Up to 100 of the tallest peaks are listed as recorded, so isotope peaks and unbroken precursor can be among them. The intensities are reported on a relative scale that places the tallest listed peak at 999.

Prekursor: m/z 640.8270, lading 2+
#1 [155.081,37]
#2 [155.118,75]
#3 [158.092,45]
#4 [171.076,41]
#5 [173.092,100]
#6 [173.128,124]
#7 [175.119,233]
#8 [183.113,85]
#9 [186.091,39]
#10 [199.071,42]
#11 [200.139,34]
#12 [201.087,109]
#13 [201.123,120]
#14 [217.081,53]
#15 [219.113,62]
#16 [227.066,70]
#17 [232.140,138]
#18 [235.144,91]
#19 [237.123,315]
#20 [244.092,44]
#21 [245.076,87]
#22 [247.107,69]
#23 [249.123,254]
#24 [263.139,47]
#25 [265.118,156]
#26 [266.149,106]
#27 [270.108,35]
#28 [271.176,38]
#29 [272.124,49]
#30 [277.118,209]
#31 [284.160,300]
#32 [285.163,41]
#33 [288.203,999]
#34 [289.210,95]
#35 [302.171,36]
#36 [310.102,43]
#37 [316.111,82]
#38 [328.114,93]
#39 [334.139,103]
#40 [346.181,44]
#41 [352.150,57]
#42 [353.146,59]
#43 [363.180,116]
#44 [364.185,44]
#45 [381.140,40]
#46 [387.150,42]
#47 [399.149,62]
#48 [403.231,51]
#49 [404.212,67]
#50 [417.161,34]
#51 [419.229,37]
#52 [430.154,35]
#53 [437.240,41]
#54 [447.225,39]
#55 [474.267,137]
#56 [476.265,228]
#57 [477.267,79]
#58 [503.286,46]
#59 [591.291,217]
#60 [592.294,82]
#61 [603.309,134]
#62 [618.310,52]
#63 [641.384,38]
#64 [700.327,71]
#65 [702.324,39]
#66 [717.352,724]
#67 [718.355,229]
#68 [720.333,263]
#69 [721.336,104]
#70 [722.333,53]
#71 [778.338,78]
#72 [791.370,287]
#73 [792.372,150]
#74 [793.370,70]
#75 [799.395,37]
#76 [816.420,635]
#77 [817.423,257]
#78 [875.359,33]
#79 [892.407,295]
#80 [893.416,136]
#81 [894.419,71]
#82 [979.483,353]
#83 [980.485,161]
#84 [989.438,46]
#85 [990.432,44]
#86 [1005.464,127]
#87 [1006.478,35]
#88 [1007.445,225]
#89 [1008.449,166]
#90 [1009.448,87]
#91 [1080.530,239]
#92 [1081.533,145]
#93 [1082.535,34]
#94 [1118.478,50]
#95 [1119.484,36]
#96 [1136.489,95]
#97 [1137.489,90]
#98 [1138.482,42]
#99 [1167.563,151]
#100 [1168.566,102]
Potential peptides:
1. LSTYVNEADIR: 99%
Mass error: -1.1 ppm
Intensity explained: 55%
Bonds covered: 10 of 10
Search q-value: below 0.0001
Protein: TRAP dicarboxylate transporter, DctP subunit, putative (SPOA0280, Q5LKU9)
Neutral mass: 1279.639 Da
Labelled peaks: 158.092: y1-NH3+; 173.092: internal EA-CO; 173.128: a2+; 175.119: y1+; 183.113: b2-H2O+; 201.087: internal EA; 201.123: b2+; 235.144: internal YV-CO; 237.123: internal TY-CO; 244.092: internal NE; 247.107: internal TY-H2O; 263.139: internal YV; 265.118: internal TY; 271.176: y2-NH3+; 284.160: b3-H2O+; 285.163: b3-H2O+ M+1; 288.203: y2+; 302.171: b3+; 316.111: internal EAD; 334.139: internal STY-H2O; 352.150: internal STY; 364.185: internal TYV; 403.231: y3+; 430.154: internal NEAD; 447.225: b4-H2O+; 474.267: y4+; 603.309: y5+; 700.327: y6-NH3+; 717.352: y6+; 718.355: y6+ M+1; 799.395: y7-NH3+; 816.420: y7+; 817.423: y7+ M+1; 979.483: y8+; 980.485: y8+ M+1; 1080.530: y9+; 1081.533: y9+ M+1; 1082.535: y9+ M+2; 1167.563: y10+; 1168.566: y10+ M+1
Likely also present: AAEDTAEDLMGR (2+, m/z 639.78): 232.140: y2+; 272.124: b3+; 363.180: y3+; 387.150: b4+; 476.265: y4+; 591.291: y5+; 720.333: y6+; 791.370: y7+; 1007.445: y9+; 1136.489: y10+

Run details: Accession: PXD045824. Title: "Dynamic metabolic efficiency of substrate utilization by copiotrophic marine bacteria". The study covers Alteromonas macleodii and Ruegeria pomeroyi DSS-3. Experimental condition: strain: DSS-3; material: cells; medium: acetate. The proteins had been digested by trypsin. For these measurements the instrument was Orbitrap Fusion.